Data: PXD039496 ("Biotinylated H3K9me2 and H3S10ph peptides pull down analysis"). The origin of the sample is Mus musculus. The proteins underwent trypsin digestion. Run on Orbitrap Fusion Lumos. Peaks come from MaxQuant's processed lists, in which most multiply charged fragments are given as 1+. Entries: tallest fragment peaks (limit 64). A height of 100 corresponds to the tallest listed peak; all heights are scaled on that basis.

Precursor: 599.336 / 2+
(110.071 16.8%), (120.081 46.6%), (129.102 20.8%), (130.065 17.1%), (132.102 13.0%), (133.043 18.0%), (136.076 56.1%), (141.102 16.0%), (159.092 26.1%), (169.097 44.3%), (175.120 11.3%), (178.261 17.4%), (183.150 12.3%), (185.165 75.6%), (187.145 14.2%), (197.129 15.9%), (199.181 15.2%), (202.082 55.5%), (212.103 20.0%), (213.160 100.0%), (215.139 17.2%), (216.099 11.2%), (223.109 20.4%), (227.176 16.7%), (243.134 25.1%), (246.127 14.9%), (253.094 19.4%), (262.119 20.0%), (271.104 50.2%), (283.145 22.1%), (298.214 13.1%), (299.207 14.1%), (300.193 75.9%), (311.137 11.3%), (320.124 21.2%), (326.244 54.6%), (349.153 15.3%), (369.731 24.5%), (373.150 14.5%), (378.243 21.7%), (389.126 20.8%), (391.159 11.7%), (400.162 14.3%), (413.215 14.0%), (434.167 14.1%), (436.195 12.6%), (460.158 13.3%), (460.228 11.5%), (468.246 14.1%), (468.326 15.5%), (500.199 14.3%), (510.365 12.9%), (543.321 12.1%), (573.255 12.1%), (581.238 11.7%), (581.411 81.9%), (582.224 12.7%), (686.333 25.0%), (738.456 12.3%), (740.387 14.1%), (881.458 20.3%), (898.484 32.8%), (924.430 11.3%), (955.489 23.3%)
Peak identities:
132.102  y1 +L
300.193  y3 +PA
460.228  y4 +C[+57.0215]
213.160  b2 +LV
326.244  b3 +I
510.365  b5 +LA
738.456  b7 +NN
898.484  b8 +C[+57.0215]
881.458  b8-NH3
185.165  a2
298.214  internal ILA
389.126  internal NNC[+57.0215]
413.215  internal LANN
460.158  internal ANNC[+57.0215]
133.043  imm(C(cam))
Match: LVILANNC[+57.0215]PAL (prob. 0.99)
Explained intensity: 32%
Bond coverage: 6 of 10
Protein: Large ribosomal subunit protein eL30 (Rpl30, P62889)
Neutral mass: 1196.657 Da